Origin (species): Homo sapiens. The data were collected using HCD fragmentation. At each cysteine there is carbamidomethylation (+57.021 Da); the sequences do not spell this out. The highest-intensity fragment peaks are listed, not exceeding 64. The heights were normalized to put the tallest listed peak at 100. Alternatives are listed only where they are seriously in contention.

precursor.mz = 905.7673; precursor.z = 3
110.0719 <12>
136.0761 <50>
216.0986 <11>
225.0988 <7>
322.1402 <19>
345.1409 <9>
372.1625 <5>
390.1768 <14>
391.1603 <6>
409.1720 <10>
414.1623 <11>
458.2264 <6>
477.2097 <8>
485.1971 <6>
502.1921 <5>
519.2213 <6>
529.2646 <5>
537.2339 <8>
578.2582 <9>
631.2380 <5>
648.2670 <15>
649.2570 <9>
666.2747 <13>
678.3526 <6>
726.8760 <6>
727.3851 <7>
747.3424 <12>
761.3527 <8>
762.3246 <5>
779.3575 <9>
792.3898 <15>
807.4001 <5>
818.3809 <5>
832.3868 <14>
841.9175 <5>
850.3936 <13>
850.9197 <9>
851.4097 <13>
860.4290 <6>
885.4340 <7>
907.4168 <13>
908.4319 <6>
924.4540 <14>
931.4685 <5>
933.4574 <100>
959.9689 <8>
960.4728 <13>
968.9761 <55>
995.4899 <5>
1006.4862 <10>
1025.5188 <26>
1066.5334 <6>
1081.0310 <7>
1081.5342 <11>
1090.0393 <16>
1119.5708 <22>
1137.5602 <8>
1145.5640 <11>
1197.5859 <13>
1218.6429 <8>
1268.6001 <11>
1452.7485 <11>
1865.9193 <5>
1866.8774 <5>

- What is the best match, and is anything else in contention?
  TGYSQELAPSDNPHVLVDTLTSHSF
Match probability: 0.99

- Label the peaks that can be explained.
  110.0719  H immonium
136.0761  Y immonium
216.0986  int SQ
225.0988  int SH
322.1402  b3
345.1409  int SQE
390.1768  y3
391.1603  b4-H2O
409.1720  b4
414.1623  int PSDN
458.2264  int SQEL
477.2097  y4
519.2213  b5-H2O
537.2339  b5
578.2582  y5
648.2670  b6-H2O
666.2747  b6
678.3526  y12++
726.8760  y13++
761.3527  b7-H2O
762.3246  b7-NH3
779.3575  b7
792.3898  y7
832.3868  b8-H2O
850.3936  b8
907.4168  y8
924.4540  y17-H2O++
933.4574  y17++
959.9689  y18-H2O++
960.4728  y18-H2O++ isotope
968.9761  y18++
1006.4862  y9
1025.5188  y19++
1081.0310  y20-H2O++
1081.5342  y20-NH3++
1090.0393  y20++
1119.5708  y10
1145.5640  y21-NH3++
1197.5859  y22++
1218.6429  y11
1452.7485  y13
1865.9193  y17

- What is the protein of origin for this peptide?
  Oncostatin-M-specific receptor subunit beta (OSMR, Q99650), residues 617 to 641.

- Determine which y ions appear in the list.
  y3, y4, y5, y7, y8, y9, y10, y11, y12, y13, y17, y18, y19, y20 and y22.

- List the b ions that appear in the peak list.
  b3, b4, b5, b6, b7 and b8.

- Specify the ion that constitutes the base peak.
  Peak at m/z 933.4574, assigned y17++: the last 17 residues (PSDNPHVLVDTLTSHSF), charge 2+.